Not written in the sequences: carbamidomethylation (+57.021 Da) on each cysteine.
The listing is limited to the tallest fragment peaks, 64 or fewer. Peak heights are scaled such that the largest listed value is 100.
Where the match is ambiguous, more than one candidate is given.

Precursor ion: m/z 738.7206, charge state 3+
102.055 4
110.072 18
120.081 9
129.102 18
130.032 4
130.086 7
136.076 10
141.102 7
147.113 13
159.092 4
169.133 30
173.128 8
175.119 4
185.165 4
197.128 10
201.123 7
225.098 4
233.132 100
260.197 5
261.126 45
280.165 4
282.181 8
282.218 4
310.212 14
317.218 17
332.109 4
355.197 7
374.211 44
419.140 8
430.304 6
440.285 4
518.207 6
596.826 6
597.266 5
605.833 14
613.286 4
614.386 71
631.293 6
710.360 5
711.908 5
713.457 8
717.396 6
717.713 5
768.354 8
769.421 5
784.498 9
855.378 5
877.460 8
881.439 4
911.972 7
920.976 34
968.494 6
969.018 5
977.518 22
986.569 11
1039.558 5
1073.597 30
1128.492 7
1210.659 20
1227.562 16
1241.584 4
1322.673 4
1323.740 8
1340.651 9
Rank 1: M(+15.99)LISSEDVLHSW(+15.99)AVPSLGLK
Assignment confidence: good
Modified residues: oxidation on M1 and oxidation on W12
Theoretical neutral mass: 2213.1402 Da
Precursor mass error: -0.1 ppm
Bond coverage: 16 of 19
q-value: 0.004
Neutral mass: 2213.140 Da
Order not fixed by the main ion series: M1-L2, S5-E6, P15-S16
Fragment assignments: 233.132 = a2, 614.386 = y6, 261.126 = b2, 374.211 = b3, 920.976 = y17++, 1073.597 = y10, 977.518 = y18++, 1210.659 = y11, 110.072 = imm(H), 129.102 = y1-H2O, 317.218 = y3, 605.833 = y11++, 310.212 = b3-CH4SO, 147.113 = y1, 986.569 = y9, 197.128 = b2-CH4SO, 784.498 = y8, 419.140 = internal SSED, 713.457 = y7, 173.128 = internal IS-CO, 877.460 = y16++, 1323.740 = y12, 130.086 = y1-NH3, 201.123 = internal IS, 355.197 = internal AVPS, 911.972 = y17-H2O++, 430.304 = y4, 596.826 = y11-H2O++, 769.421 = y14++, 260.197 = y2, 711.908 = y13++, 102.055 = imm(E), 225.098 = internal HS, 332.109 = internal SED, 159.092 = imm(W)

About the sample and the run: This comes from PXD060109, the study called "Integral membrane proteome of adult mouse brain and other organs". Derived from Mus musculus. Recorded for this sample: genotype: wild type; material: heart; extract: integral membrane fraction (carbonate-extracted); time: adult. Protein cleavage by trypsin.